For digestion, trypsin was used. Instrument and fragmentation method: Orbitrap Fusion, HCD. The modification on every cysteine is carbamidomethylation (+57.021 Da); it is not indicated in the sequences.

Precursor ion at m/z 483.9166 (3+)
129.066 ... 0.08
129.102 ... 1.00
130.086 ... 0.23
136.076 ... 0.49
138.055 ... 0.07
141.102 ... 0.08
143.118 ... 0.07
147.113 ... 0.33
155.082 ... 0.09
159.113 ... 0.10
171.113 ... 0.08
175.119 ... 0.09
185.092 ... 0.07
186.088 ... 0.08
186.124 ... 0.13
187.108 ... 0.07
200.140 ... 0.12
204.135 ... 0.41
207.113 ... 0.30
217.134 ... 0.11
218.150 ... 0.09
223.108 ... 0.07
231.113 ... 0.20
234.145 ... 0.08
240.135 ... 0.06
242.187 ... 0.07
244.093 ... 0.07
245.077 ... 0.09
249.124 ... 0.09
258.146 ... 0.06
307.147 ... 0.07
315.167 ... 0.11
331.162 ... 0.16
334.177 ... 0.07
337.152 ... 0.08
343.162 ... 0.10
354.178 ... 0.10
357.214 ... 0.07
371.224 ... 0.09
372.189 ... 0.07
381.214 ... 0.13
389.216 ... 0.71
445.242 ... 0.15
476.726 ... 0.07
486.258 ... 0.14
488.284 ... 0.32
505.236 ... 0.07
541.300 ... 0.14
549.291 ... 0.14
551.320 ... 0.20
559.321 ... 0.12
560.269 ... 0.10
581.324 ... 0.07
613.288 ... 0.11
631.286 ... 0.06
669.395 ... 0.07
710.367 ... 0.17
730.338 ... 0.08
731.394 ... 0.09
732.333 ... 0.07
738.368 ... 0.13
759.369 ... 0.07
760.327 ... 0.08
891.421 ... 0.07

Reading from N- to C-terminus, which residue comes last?
K, that is, lysine.

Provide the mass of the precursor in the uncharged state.
It is 1448.728 Da, since (m/z − 1.00728) × 3 gives that value.

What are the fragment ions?
129.102: y1-H2O, 130.086: y1-NH3, 147.113: y1, 186.124: y2-H2O, 187.108: y2-NH3, 204.135: y2, 242.187: b2, 315.167: y3-NH3, 357.214: b3, 372.189: y4-NH3, 389.216: y4, 486.258: b4, 488.284: y5, 559.321: y6, 759.369: b7-H2O, 891.421: b8

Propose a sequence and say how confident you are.
KIDEFGSNAVGQGK (99%)